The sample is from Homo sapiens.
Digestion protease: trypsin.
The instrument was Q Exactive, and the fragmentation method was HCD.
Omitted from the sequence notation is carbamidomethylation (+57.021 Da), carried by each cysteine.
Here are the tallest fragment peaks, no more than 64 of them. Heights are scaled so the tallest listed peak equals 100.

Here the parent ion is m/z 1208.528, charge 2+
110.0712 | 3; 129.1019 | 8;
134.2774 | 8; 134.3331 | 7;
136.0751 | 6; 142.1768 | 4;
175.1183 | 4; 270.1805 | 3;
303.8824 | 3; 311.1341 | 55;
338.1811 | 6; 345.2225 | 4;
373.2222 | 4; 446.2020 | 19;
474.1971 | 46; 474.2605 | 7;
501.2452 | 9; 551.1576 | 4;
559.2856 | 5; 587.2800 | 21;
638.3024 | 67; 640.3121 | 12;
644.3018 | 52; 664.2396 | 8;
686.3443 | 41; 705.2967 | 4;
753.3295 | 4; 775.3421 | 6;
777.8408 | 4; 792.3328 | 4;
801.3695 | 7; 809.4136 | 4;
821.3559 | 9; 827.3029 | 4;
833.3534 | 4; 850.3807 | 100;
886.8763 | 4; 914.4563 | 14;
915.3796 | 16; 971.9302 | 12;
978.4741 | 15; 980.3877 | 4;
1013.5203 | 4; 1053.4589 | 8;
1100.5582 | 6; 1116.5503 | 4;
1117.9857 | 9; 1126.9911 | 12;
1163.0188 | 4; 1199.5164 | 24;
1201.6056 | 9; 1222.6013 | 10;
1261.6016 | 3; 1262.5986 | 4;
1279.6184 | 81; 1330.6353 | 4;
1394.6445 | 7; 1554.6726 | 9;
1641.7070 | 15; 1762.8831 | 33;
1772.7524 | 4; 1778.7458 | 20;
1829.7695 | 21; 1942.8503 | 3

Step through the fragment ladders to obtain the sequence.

Precursor at m/z 1208.528 and 2+, hence neutral mass 2415.041 Da.

y-ion ladder, read starting at the C-terminus, from H2O plus a proton (19.018):
y2 338.1811: +319.1633 = perhaps R + Y (order unknown)
y3 501.2452: +163.0641 = Y
y4 638.3024: +137.0572 = H
y5 753.3295: +115.0271 = D
y6 850.3807: +97.0512 = P
y7 978.4741: +128.0934 = K
y9 1222.6013: +244.1272 = perhaps F + P, or L/I + M (order unknown)
y10 1279.6184: +57.0171 = G
y11 1394.6445: +115.0261 = D
y12 1554.6726: +160.0281 = C(+57.02)
y13 1641.7070: +87.0344 = S
y14 1772.7524: +131.0454 = M
y15 1829.7695: +57.0171 = G
y16 1942.8503: +113.0808 = L/I
From the final y ion to the whole peptide (MH+): 473.20 = residues not identified by this step

b series, read from the N-terminus, starting from a proton (1.007):
b 311.1341: +310.1268 = perhaps F + Y (order unknown)
b 474.1971: +163.0630 = Y
b 587.2800: +113.0829 = L/I
b 644.3018: +57.0218 = G
b 775.3421: +131.0403 = M
b 1778.7458: +1003.4037 = residues not identified by this step

So far the sequence reads {310.1268}YLGMSCDG{244.1272}KPDHY{319.1633}, with masses in place of the unread parts. Any L could be I.

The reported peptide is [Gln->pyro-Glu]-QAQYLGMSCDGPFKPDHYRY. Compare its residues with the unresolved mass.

The gap of 310.1268 is [Gln->pyro-Glu]-QAQ, calculated 310.128.
The gap of 244.1272 is PF, calculated 244.121.
The gap of 319.1633 is RY, calculated 319.164.
Its calculated mass is 2415.041 Da, and the precursor gives 2415.041.

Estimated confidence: confident
Peaks accounted for: 338.1811 y2; 501.2452 y3; 638.3024 y4; 753.3295 y5; 850.3807 y6; 978.4741 y7; 1222.6013 y9; 1279.6184 y10; 640.3121 y10++; 1394.6445 y11; 1554.6726 y12; 777.8408 y12++; 1641.7070 y13; 821.3559 y13++; 1772.7524 y14; 886.8763 y14++; 1829.7695 y15; 915.3796 y15++; 1942.8503 y16; 971.9302 y16++; 1053.4589 y17++; 311.1341 b3; 474.1971 b4; 587.2800 b5; 644.3018 b6; 775.3421 b7; 1778.7458 b16; 1117.9857 b19++; 833.3534 y6-NH3; 1261.6016 y10-H2O; 1262.5986 y10-NH3; 446.2020 a4; 559.2856 a5; 1199.5164 prec-H2O++; 373.2222 internal PFK; 110.0712 immonium H; 136.0751 immonium Y